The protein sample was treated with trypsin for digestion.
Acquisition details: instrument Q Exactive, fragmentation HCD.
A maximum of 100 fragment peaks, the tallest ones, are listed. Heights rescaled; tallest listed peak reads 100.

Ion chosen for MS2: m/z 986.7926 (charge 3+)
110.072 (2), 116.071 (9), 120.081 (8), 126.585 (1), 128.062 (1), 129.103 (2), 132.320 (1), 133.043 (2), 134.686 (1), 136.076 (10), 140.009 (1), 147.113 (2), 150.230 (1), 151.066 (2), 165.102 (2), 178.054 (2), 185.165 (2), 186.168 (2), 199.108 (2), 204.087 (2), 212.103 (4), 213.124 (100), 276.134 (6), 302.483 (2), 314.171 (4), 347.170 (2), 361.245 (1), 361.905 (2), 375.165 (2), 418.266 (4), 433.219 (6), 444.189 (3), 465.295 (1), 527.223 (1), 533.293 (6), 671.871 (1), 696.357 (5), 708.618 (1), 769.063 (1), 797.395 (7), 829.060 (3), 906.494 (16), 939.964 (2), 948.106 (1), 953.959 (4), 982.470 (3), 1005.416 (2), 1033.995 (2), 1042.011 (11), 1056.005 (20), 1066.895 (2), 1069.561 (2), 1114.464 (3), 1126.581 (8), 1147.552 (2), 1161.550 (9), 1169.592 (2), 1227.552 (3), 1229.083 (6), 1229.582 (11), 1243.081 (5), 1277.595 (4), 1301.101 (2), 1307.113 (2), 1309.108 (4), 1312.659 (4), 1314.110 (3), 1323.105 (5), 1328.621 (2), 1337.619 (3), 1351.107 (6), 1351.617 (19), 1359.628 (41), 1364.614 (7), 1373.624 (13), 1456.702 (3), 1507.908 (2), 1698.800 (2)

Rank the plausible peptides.
RFEPC(cam)SSSYLPLRPSEGFPNYC(cam)TPP
Estimated confidence: near certain, 99%

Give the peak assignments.
y1 = 116.071, y2 = 213.124, y3 = 314.171, b3 = 433.219, b9 = 1114.464, b10 = 1227.552, b13++ = 797.395, b16++ = 953.959, b17++ = 982.470, b18++ = 1056.005, b20++ = 1161.550, b21++ = 1243.081, b22++ = 1323.105, b23++ = 1373.624, b23-H2O++ = 1364.614, internal-TP = 199.108, internal-PN = 212.103, internal-PNY = 375.165, F immonium = 120.081, C(cam) immonium = 133.043, Y immonium = 136.076

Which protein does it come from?
Keratinocyte proline-rich protein (KPRP, Q5T749), residues 274 to 298.

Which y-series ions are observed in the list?
y1, y2 and y3.